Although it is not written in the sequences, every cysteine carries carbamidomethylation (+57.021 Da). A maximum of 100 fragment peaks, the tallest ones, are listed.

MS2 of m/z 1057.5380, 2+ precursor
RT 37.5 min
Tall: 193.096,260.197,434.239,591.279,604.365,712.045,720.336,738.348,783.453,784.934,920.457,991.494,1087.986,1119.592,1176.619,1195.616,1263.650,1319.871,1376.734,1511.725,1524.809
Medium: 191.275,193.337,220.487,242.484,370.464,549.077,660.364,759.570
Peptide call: AGLGYEFLSGKASNDGSTVIK - 90%
Formula: C93H148N24O32 | Backbone bonds with an ion: 9 of 20 | Species: Flavobacterium johnsoniae | Observed mass: 2113.061 Da
Ions assigned: y2+ 260.197, y6+ 604.365, y9+ 920.457, y10+ 991.494, y11+ 1119.592, y12+ 1176.619, y13+ 1263.650, y14+ 1376.734, b6+ 591.279, b7+ 738.348, b7-H2O+ 720.336

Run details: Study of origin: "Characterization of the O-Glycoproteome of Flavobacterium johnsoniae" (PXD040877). The sample was taken from Flavobacterium johnsoniae UW101. The study characterises the O-glycoproteome of the gliding Bacteroidota bacterium Flavobacterium johnsoniae, identifying glycosylation sites and the major glycan structure. Cells were fractionated into membrane (cell envelope), soluble and culture fluid fractions. Each fraction was separated by SDS-PAGE into 12 bands and analysed. Recorded for this sample: strain: UW101; extract: SDS-PAGE gel bands, trypsin digest. The protein sample was treated with trypsin for digestion. Instrument: Orbitrap Fusion Lumos.